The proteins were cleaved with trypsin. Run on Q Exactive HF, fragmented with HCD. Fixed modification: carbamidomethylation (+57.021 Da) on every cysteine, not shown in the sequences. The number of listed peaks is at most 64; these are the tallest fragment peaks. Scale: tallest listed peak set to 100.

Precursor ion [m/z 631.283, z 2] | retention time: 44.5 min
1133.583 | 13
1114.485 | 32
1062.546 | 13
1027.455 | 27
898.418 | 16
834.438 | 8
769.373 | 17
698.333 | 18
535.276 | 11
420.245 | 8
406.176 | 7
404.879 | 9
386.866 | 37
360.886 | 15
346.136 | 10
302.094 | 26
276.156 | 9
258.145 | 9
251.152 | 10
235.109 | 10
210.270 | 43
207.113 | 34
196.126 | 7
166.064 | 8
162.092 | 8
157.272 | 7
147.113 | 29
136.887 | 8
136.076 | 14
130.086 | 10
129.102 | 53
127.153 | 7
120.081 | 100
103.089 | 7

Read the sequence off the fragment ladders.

The precursor sits at m/z 631.283 with charge 2+, so the neutral mass is 1260.551 Da.

Stepping through the y ions from the C-terminus, beginning from water plus a proton (19.018):
y1 147.113: +128.095 = K
y ion 420.245: +273.132 = a gap consistent with C(+57.02) + L/I
y ion 535.276: +115.031 = D
y ion 698.333: +163.057 = Y
y ion 769.373: +71.040 = A
y ion 898.418: +129.045 = E
y ion 1027.455: +129.037 = E
y ion 1114.485: +87.030 = S
Gap between the last y ion and the whole peptide (MH+): 147.07 = F

Putting the steps together: FSEEAYD[gap 273.132]K. This is not a full sequence.

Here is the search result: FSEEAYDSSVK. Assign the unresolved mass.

The gap of 273.132 is SSV, calculated 273.132.
Its calculated mass is 1260.551 Da, and the precursor gives 1260.551.

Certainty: 99%
Peak annotations: immonium F (120.081); y1-H2O (129.102); y1-NH3 (130.086); immonium Y (136.076); y1 (147.113); a2 (207.113); b2 (235.109); b3-H2O (346.136); y4 (420.245); y5 (535.276); y6 (698.333); y7 (769.373); y8 (898.418); y9 (1027.455); y10 (1114.485)